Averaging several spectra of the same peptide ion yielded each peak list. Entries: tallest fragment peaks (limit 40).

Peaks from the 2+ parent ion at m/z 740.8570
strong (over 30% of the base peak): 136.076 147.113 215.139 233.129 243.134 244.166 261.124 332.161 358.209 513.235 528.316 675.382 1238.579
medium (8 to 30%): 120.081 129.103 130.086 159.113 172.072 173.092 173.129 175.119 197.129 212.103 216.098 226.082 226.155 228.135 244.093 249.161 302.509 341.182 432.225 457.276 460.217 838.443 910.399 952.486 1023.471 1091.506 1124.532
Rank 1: LENGDNYFAVNPK
Probability: 0.99
Modifications: none | Formula: C66H97N17O22
Fragment assignments:
- a2, 215.14
- y3, 358.21
- y2, 244.17
- y6, 675.38
- b2, 243.13
- y5, 528.32
- Y immonium, 136.08
- y1, 147.11
- y11, 1238.58
- y4, 457.28
- y1-H2O, 129.10
- y7, 838.44
- y3-NH3, 341.18
- y10, 1124.53
- y8, 952.49
- NG internal, 172.07
- y2-H2O, 226.16
- F immonium, 120.08
- y1-NH3, 130.09
- EN-H2O internal, 226.08
- NP internal, 212.10
- EN internal, 244.09
- FAVN internal, 432.23
- EN-CO internal, 216.10

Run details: In terms of species, the sample is from Escherichia coli. Tandem mass spectra were obtained by HCD.